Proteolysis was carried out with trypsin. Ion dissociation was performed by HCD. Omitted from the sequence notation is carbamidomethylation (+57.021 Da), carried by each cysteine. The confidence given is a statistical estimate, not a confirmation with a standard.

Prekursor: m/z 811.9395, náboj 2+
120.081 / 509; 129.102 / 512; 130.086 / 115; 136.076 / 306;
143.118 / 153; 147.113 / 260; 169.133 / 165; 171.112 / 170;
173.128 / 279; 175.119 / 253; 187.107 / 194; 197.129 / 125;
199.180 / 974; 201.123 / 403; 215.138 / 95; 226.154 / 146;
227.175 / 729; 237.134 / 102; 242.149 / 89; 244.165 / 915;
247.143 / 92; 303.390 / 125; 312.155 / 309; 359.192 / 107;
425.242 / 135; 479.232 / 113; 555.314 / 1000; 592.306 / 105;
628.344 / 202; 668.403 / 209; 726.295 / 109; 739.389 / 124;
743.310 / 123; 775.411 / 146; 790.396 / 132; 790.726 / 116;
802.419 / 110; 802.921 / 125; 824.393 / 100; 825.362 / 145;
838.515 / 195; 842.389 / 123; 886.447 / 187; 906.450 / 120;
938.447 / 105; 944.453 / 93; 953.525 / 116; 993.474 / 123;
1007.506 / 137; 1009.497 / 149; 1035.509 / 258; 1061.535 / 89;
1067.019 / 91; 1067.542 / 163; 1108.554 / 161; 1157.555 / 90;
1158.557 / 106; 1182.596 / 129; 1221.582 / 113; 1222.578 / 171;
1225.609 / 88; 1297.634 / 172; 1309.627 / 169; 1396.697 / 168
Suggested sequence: LIVDDNDGLLPVDPK
Estimated probability: 0.99
Modifications: none
Formula: C72H119N17O25
Calculated monoisotopic mass: 1621.8563 Da
Error: +5.0 ppm
Intensity explained: 53%
Neutral mass: 1621.864 Da
Fragment matches: 147.113 (y1); 244.165 (y2); 359.192 (y3); 555.314 (y5); 668.403 (y6); 953.525 (y9); 1182.596 (y11); 1297.634 (y12); 1396.697 (y13); 227.175 (b2); 842.389 (b8); 129.102 (y1-H2O); 130.086 (y1-NH3); 226.154 (y2-H2O); 825.362 (b8-NH3); 938.447 (b9-NH3); 199.180 (a2); 802.921 (parent-H2O²⁺); 143.118 (GL-CO internal); 169.133 (PV-CO internal); 171.112 (GL internal); 197.129 (PV internal); 312.155 (PVD internal); 425.242 (LPVD internal)